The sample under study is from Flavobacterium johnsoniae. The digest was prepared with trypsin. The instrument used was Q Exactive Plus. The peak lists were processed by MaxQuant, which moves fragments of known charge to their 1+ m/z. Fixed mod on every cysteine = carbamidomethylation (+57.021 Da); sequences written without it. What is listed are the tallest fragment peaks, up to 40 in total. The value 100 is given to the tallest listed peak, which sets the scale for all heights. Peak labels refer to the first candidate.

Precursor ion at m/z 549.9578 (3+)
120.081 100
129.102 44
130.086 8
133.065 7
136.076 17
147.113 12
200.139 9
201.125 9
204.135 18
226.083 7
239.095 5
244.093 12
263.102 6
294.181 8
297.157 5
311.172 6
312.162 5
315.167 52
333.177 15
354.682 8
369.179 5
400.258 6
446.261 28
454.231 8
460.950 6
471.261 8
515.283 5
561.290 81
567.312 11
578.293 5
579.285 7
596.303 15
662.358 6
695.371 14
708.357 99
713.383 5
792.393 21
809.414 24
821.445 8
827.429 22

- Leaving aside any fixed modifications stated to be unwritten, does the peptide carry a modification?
  Yes, as follows: formylation on T12.

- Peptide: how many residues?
  The peptide has 14 residues.

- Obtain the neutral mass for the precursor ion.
  Subtract 1.00728 from the m/z and multiply the result by 3: 1646.852 Da.

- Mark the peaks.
  147.113 = y1; 204.135 = y2; 333.177 = y3; 446.261 = y4; 561.290 = y5; 708.357 = y6; 354.682 = y6++; 821.445 = y7; 244.093 = b2; 713.383 = b6; 827.429 = b7; 129.102 = y1-H2O; 130.086 = y1-NH3; 315.167 = y3-H2O; 226.083 = b2-H2O; 596.303 = b5-H2O; 695.371 = b6-H2O; 809.414 = b7-H2O; 263.102 = internal FD; 471.261 = internal KEVN; 120.081 = F immonium

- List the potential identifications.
  ENIKEVNIFDIT[+27.9949]GK (probable, 90%)

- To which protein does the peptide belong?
  T9SS sorting signal type C domain-containing protein (SAMN05444388_1341, A0A1M5WDX0), residues 405 to 418.

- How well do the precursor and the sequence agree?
  Expected m/z 549.9578; deviation 0.0 ppm.

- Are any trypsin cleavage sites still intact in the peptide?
  Yes, 1: after K4.

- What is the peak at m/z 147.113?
  Peak at m/z 147.113, assigned y1: the last residue (K), charge 1+.